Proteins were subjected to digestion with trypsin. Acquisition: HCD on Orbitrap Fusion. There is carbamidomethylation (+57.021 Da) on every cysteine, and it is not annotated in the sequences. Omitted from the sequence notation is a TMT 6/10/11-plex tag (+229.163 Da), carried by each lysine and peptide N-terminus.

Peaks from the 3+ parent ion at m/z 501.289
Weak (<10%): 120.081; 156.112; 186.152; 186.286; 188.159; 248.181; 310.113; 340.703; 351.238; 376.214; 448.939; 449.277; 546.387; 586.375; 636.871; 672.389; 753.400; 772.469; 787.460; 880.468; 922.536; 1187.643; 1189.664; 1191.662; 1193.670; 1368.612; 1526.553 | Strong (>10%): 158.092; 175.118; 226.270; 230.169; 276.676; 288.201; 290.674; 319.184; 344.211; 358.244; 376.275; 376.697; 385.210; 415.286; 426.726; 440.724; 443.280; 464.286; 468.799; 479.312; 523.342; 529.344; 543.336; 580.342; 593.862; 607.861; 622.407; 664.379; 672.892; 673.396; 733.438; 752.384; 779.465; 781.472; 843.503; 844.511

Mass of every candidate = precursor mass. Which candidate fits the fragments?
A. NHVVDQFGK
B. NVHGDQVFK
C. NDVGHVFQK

Which one? B, NVHGDQVFK. Matches among the b and y ions: 5 for A, 12 for B and 4 for C.

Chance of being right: 99%
Fragment assignments: y1 (376.275), y2 (523.342), y3 (622.407), y6 (922.536), b1 (344.211), b2 (443.280), b3 (580.342), b3²⁺ (290.674), b4²⁺ (319.184), b5 (752.384), b5²⁺ (376.697), b6²⁺ (440.724), y4-NH3 (733.438), a2 (415.286), internal-HGD (310.113), imm(F) (120.081), intact tag (230.169)